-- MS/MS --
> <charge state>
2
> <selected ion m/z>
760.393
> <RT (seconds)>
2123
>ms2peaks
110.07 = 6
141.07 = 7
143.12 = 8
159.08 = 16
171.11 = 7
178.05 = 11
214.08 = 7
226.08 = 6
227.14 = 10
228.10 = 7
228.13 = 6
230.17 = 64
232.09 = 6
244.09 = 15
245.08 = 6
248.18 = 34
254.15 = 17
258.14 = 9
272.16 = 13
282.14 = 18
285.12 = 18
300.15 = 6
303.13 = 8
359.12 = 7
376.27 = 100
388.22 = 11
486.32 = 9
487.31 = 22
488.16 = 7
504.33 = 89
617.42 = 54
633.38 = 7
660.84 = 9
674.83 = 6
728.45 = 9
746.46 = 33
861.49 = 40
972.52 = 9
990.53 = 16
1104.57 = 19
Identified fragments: b2-H2O 141.07 | internal GL-CO 143.12 | b2 159.08 | internal GL 171.11 | internal SSG-H2O 214.08 | internal NE-H2O 226.08 | b3-H2O 228.10 | internal LN 228.13 | whole tag 230.17 | internal SSG 232.09 | internal NE 244.09 | internal ED 245.08 | internal SGL 258.14 | b4-H2O 285.12 | b4 303.13 | internal NED 359.12 | y1 376.27 | y2-H2O 486.32 | y2-NH3 487.31 | internal NEDE 488.16 | y2 504.33 | y3 617.42 | y4-H2O 728.45 | y4 746.46 | y5 861.49 | y6-H2O 972.52 | y6 990.53 | y7 1104.57
Ranking:
1. ASSGLNEDEIQK(+229.16)	99%
Calculated monoisotopic mass: 1518.7729 Da
Intensity explained: 80%
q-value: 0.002
Precursor neutral mass: 1518.771 Da
Stretches of unproven order: A1-S2, S3-G4

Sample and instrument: Enzymatic digestion was performed using trypsin.